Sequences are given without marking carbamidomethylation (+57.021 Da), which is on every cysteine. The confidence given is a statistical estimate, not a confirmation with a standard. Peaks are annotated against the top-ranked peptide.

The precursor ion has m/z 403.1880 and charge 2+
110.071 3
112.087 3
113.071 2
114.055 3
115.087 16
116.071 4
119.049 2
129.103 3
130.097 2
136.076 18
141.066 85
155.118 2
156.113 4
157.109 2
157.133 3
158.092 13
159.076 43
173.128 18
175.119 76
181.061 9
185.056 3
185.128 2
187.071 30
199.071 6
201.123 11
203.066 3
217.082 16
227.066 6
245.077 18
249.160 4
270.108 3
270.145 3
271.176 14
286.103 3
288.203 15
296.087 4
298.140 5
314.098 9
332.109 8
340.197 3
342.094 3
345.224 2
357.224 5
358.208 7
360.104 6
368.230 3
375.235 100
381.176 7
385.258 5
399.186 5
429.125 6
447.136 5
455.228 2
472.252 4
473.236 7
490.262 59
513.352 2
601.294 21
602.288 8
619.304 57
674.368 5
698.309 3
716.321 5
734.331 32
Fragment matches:
175.119	y1+ +R
288.203	y2+ +I
375.235	y3+ +S
490.262	y4+ +D
619.304	y5+ +E
734.331	y6+ +D
187.071	b2+ +AD
157.109	y1-H2O+
158.092	y1-NH3+
271.176	y2-NH3+
357.224	y3-H2O+
358.208	y3-NH3+
472.252	y4-H2O+
473.236	y4-NH3+
601.294	y5-H2O+
716.321	y6-H2O+
159.076	a2+
173.128	int. SI-CO
185.056	int. DS-H2O
201.123	int. SI
203.066	int. DS
217.082	int. DE-CO
227.066	int. DE-H2O
245.077	int. DE
314.098	int. EDS-H2O
332.109	int. EDS
342.094	int. DED-H2O
360.104	int. DED
447.136	int. DEDS
112.087	R-NH3 immonium
Interpretation: ADEDSIR
Conf.: 0.99
Precursor error: +0.1 ppm | Share of listed intensity explained: 72% | Bonds covered: 6 of 6 | Neutral mass: 804.361 Da

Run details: Sample details: run type: standard. Acquired with HCD fragmentation. These are synthetic peptides, not a digest.